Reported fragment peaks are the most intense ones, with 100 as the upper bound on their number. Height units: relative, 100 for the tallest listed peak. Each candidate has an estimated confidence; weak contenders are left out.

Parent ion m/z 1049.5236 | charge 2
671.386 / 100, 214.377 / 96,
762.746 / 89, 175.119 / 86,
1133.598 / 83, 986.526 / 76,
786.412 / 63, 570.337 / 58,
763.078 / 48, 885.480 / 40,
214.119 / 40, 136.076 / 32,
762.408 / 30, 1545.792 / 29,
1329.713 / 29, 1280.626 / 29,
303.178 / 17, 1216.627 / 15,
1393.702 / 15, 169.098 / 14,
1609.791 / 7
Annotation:
mz,ion
175.119,y1
214.119,b3
303.178,y3
570.337,y6
671.386,y7
786.412,y8
885.480,y9
986.526,y10
1133.598,y11
1216.627,y12-CH4SO
1280.626,y12
1329.713,y13-CH4SO
1545.792,y15-CH4SO
1609.791,y15
Sequence: AAAAGFDTLM(ox)FTVDTPVAGAR 99%
PTMs: oxidation on M10
Precursor error: +6.0 ppm

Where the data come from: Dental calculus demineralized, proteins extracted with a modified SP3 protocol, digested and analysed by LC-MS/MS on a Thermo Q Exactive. Sample conditions: organism: Homo sapiens (ancient); material: dental calculus; extract: demineralized, SP3 protein extraction. Digested with trypsin. The measurements were made on Q Exactive.